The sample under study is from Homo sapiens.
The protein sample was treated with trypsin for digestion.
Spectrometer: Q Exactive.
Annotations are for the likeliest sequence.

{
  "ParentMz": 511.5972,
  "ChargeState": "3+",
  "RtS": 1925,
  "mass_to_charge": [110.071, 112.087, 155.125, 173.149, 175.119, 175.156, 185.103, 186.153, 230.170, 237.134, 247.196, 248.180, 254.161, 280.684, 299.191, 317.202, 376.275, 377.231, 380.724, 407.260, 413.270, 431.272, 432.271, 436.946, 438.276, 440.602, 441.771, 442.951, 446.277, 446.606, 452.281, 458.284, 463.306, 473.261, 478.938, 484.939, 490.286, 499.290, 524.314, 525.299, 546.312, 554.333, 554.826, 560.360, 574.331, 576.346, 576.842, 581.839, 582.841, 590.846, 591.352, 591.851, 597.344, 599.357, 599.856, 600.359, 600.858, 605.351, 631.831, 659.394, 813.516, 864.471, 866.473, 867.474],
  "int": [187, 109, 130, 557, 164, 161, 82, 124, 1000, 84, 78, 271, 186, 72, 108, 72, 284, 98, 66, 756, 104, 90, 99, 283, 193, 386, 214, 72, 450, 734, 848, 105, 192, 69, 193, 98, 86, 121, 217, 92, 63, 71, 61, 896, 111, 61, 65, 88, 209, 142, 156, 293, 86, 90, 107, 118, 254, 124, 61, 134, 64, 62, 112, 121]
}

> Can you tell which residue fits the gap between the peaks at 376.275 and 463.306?
Gap 87.031: serine (S), residue mass 87.032.

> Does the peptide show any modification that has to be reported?
Yes. To report: a TMT 6/10/11-plex tag on the N-terminus, phosphorylation on S1, phosphorylation on S3 and a TMT 6/10/11-plex tag on K8.

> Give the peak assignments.
376.28 -> y(1) | 463.31 -> y(2) | 560.36 -> y(3) | 280.68 -> y(3)++ | 813.52 -> y(5) | 407.26 -> y(5)++ | 446.28 -> y(2)-NH3 | 441.77 -> y(6)-H3PO4++ | 478.94 -> p-H3PO4+++ | 112.09 -> immonium R-NH3 | 230.17 -> intact tag

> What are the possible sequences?
[+229.1629]-S[+79.9663]RS[+79.9663]PRPSK[+229.1629] (0.99)

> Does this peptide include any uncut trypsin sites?
1 missed: after R2.